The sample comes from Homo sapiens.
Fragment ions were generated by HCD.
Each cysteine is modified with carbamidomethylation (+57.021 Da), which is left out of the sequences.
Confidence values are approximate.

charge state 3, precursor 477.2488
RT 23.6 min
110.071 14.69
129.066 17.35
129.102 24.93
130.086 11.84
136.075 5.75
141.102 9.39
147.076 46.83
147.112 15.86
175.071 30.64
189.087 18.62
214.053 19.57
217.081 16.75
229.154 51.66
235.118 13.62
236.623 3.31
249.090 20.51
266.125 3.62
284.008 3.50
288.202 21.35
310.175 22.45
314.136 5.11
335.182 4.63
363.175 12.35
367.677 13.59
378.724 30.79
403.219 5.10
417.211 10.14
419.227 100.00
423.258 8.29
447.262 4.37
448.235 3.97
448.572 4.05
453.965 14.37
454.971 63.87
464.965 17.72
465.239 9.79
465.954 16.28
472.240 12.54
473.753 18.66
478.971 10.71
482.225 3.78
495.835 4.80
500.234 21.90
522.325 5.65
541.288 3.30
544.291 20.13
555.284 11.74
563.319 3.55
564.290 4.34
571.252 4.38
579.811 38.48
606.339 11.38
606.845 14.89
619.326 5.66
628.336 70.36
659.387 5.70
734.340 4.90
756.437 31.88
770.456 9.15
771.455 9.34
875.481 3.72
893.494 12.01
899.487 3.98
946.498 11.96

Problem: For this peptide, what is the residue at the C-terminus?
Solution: Lysine, i.e. K.

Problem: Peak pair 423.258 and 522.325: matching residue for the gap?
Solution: With a residue mass of 99.068, valine (V) matches the gap of 99.067.

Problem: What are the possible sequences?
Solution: SSPAGHHPHVLYK
P(correct): 99%

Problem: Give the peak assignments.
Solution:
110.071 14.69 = Imm-H
129.066 17.35 = none
129.102 24.93 = y1-18
130.086 11.84 = y1-17
136.075 5.75 = Imm-Y
141.102 9.39 = none
147.076 46.83 = a2
147.112 15.86 = y1
175.071 30.64 = b2
189.087 18.62 = none
214.053 19.57 = none
217.081 16.75 = none
229.154 51.66 = none
235.118 13.62 = none
236.623 3.31 = none
249.090 20.51 = none
266.125 3.62 = int. AGH
284.008 3.50 = none
288.202 21.35 = none
310.175 22.45 = y2
314.136 5.11 = none
335.182 4.63 = none
363.175 12.35 = int. PAGH
367.677 13.59 = none
378.724 30.79 = y6(2+)
403.219 5.10 = none
417.211 10.14 = none
419.227 100.00 = y11(3+)
423.258 8.29 = y3
447.262 4.37 = none
448.235 3.97 = y12(3+)
448.572 4.05 = y12(3+) iso1
453.965 14.37 = none
454.971 63.87 = none
464.965 17.72 = none
465.239 9.79 = none
465.954 16.28 = none
472.240 12.54 = none
473.753 18.66 = none
478.971 10.71 = none
482.225 3.78 = none
495.835 4.80 = none
500.234 21.90 = int. PAGHH
522.325 5.65 = y4
541.288 3.30 = none
544.291 20.13 = y9(2+)
555.284 11.74 = none
563.319 3.55 = none
564.290 4.34 = none
571.252 4.38 = none
579.811 38.48 = y10(2+)
606.339 11.38 = none
606.845 14.89 = none
619.326 5.66 = none
628.336 70.36 = y11(2+)
659.387 5.70 = y5
734.340 4.90 = none
756.437 31.88 = y6
770.456 9.15 = none
771.455 9.34 = none
875.481 3.72 = none
893.494 12.01 = y7
899.487 3.98 = none
946.498 11.96 = none